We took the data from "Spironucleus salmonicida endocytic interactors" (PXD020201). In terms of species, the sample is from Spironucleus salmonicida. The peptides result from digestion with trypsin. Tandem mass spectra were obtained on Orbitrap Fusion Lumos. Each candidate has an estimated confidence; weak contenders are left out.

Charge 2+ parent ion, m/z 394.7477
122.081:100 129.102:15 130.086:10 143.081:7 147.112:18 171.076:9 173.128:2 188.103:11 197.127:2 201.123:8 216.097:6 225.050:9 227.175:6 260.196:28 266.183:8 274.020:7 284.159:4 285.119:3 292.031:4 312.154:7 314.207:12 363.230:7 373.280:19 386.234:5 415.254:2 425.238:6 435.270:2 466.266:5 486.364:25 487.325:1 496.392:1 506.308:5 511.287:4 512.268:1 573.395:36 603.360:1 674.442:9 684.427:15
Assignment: NTSLLLK [99%]
Formula: C35H65N9O11
Mass error: +0.6 ppm
Intensity explained: 52%
Bond coverage: 6 of 6
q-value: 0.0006
Measured neutral mass: 787.481 Da
Residues the ladder does not order: none
What each peak is:
ion	m/z
y1-H2O	129.102
y1-NH3	130.086
y1	147.112
internal SL-CO	173.128
a2	188.103
internal SL	201.123
b2	216.097
internal LL	227.175
y2	260.196
b3-H2O	285.119
internal SLL	314.207
y3	373.280
precursor-NH3^2	386.234
internal TSLL	415.254
y4	486.364
b5-H2O	511.287
b5-NH3	512.268
y5	573.395
y6	674.442